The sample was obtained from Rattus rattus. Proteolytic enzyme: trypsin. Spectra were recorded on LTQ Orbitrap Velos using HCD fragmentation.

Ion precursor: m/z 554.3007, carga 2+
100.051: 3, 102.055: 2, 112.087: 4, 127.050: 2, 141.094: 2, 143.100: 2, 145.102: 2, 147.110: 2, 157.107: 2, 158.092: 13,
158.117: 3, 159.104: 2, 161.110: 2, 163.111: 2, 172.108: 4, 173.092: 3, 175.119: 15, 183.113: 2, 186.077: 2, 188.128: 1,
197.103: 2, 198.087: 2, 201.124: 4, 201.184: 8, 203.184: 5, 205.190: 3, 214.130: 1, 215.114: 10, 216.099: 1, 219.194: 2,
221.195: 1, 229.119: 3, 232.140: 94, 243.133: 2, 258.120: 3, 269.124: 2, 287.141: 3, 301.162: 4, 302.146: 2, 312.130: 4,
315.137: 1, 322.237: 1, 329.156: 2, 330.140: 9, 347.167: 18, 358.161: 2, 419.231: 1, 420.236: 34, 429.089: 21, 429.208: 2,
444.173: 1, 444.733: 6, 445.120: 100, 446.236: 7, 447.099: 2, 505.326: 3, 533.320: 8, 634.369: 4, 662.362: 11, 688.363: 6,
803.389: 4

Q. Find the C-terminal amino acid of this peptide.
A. Arginine (R)

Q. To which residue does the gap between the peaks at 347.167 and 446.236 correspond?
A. Here the gap is 99.069, a match for valine (V) with its residue mass of 99.068.

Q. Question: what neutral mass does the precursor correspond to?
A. It comes to 1106.587 Da, via (m/z − 1.00728) × 2.

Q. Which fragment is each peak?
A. E immonium 102.06 | R-NH3 immonium 112.09 | y1-H2O 157.11 | y1-NH3 158.09 | y1 175.12 | int EV-CO 201.12 | y2-H2O 214.13 | y2-NH3 215.11 | int EV 229.12 | y2 232.14 | int LE 243.13 | y3-H2O 329.16 | y3-NH3 330.14 | y3 347.17 | b1 420.24 | y4-NH3 429.21 | y4 446.24 | a2 505.33 | b2 533.32 | a3 634.37 | b3 662.36 | y6 688.36

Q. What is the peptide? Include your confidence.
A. [iTRAQ8plex]-DLEVDGR
Estimated confidence: 0.99